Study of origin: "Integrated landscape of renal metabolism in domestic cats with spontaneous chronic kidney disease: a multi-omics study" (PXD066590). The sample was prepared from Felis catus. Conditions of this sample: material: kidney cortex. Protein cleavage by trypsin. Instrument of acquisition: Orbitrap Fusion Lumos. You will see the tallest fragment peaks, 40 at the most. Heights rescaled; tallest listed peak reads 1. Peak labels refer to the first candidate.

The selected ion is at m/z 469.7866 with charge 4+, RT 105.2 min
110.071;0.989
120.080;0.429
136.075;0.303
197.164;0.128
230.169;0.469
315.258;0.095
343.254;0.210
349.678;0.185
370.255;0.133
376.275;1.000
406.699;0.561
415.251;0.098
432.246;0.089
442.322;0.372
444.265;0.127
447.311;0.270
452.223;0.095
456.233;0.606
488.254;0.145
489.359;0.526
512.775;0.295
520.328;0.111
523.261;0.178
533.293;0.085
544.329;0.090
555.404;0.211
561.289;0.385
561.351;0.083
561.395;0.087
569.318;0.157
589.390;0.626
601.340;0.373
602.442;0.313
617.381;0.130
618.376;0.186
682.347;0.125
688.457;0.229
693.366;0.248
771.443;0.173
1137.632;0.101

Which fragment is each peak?
110.071,imm(H)
230.169,tag ion
349.678,b4++
370.255,y4++
376.275,y1
406.699,b5++
432.246,b2
456.233,b6++
489.359,y2
512.775,b7++
533.293,a3
561.289,b3
569.318,b8++
602.442,y3
1137.632,b8

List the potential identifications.
[TMT6plex]-MAEHNVLLHLIK[TMT6plex] - confident, 99%

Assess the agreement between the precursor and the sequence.
The mass error is +0.2 ppm, as the calculated m/z is 469.7865.

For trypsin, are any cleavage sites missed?
None.